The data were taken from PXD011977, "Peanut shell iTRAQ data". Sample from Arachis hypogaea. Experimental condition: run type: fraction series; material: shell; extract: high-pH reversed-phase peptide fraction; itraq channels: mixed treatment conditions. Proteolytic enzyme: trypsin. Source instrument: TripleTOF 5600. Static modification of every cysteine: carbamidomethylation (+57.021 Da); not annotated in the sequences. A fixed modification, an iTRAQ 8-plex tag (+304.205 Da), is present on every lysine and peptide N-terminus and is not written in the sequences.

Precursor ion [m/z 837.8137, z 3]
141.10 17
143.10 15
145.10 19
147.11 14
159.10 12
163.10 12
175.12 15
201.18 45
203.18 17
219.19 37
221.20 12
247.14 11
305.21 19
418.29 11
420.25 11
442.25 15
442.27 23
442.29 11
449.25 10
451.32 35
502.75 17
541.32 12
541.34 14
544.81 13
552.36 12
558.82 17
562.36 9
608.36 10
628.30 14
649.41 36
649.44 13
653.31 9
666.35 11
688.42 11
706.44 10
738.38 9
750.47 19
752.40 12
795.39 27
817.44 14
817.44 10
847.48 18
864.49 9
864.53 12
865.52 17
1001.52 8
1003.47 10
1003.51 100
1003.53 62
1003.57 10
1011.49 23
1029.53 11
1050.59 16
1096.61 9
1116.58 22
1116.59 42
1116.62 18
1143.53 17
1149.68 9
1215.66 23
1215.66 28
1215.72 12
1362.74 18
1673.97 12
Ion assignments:
451.32 → y1 +K
552.36 → y2 +T
649.41 → y3 +P
750.47 → y4 +T
864.53 → y5 +N
1149.68 → y8 +VSV
442.27 → b1 +H
541.34 → b2 +V
688.42 → b3 +F
817.44 → b4 +E
1003.51 → b6 +AD
1116.59 → b7 +I
1215.66 → b8 +V
1362.74 → b9 +F
847.48 → y5-NH3
305.21 → intact tag
ID: HVFEADIVFVSVNTPTK
Confidence in the match: 99%
Theoretical neutral mass: 2510.3994 Da
Precursor error: +7.9 ppm
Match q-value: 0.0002
Order not shown by the fragments: A5-D6, V10-V12